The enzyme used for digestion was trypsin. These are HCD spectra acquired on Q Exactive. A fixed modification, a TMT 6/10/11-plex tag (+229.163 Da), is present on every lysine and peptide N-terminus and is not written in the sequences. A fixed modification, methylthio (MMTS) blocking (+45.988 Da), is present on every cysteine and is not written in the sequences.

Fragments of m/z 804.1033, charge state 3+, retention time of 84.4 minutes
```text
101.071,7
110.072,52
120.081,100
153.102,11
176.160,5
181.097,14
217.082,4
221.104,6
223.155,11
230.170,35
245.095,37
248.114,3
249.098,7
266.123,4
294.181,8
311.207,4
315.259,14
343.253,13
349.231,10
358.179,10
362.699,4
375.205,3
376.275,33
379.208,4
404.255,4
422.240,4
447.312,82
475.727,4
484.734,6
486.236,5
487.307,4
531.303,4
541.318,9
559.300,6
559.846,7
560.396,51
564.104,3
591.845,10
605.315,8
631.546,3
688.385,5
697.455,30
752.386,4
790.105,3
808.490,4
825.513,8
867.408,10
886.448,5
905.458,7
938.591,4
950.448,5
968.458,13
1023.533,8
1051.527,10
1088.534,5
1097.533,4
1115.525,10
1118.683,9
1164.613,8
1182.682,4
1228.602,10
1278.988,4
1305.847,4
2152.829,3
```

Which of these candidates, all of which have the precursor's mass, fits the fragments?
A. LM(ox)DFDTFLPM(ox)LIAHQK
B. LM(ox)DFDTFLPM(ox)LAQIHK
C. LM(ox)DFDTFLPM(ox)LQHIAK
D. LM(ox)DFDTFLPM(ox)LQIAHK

C, that is, LM(ox)DFDTFLPM(ox)LQHIAK.

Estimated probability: 99%
Peaks accounted for: 376.28 is y1, 447.31 is y2, 560.40 is y3, 697.46 is y4, 349.23 is y4^2+, 825.51 is y5, 938.59 is y6, 1182.68 is y8, 591.85 is y8^2+, 343.25 is b1, 605.32 is b3, 752.39 is b4, 867.41 is b5, 968.46 is b6, 1115.53 is b7, 1228.60 is b8, 808.49 is y5-17, 1118.68 is y8-64, 559.85 is y8-64^2+, 541.32 is b3-64, 688.39 is b4-64, 950.45 is b6-18, 1051.53 is b7-64, 1164.61 is b8-64, 315.26 is a1, 217.08 is internal DT, 245.10 is internal PM(ox), 266.12 is internal QH, 358.18 is internal LPM(ox), 379.21 is internal LQH, 486.24 is internal PM(ox)LQ, 101.07 is immonium Q, 110.07 is immonium H, 120.08 is immonium F, 230.17 is tag ion